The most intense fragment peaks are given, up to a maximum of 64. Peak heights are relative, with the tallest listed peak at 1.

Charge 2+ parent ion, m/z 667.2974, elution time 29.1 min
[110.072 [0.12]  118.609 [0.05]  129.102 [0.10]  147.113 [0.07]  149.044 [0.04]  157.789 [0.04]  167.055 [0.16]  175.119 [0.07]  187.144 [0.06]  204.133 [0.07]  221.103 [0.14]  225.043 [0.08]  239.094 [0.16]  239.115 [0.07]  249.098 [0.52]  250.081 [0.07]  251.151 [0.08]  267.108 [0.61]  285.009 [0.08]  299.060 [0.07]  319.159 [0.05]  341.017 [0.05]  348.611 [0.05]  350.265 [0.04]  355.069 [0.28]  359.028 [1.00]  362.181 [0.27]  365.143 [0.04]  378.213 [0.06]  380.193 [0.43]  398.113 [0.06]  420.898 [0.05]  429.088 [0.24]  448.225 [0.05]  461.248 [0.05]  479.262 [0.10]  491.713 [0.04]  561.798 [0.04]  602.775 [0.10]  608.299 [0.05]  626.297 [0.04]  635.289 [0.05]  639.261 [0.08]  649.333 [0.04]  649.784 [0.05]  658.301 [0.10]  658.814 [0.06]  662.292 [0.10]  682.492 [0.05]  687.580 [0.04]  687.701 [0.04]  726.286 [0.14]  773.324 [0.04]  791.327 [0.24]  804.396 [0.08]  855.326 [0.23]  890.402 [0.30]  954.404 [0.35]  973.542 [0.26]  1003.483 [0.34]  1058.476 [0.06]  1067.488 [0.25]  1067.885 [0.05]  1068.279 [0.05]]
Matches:
1) EHLVESGMEM[+15.9949]R (confidence 55%)
2) EHLVESGM[+15.9949]EMR (confidence 40%)
Too few site-determining ions to place the modification firmly.
From protein: Imidazole glycerol phosphate synthase hisHF (AXG93_2175s1650, A0A176W7H7); Position in protein: 587-597; Species: Marchantia polymorpha
Interpreted peaks under the best match: 175.12: y1 | 639.26: y5 | 726.29: y6 | 855.33: y7 | 954.40: y8 | 1067.49: y9 | 602.78: y10++ | 267.11: b2 | 380.19: b3 | 479.26: b4 | 608.30: b5 | 662.29: y6-CH4SO | 890.40: y8-CH4SO | 1003.48: y9-CH4SO | 249.10: b2-H2O | 362.18: b3-H2O | 461.25: b4-H2O | 239.12: a2 | 658.30: p-H2O++ | 251.15: HL internal | 110.07: H immonium

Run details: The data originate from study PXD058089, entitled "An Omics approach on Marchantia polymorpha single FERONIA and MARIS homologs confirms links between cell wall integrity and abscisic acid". The sample is from Marchantia polymorpha. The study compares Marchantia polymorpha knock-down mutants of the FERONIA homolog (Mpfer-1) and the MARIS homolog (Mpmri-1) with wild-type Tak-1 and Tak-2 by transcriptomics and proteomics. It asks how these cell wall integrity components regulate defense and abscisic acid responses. Conditions of this sample: run type: fraction series; material: thallus with rhizoids; pooled conditions: Tak-1, Tak-2, Mpfer-1, Mpmri-1; extract: strong cation exchange fractionation; fraction: SCX fraction 7. Cleavage enzyme: trypsin. Mass spectrometer: Q Exactive Plus. Fragmentation method: HCD.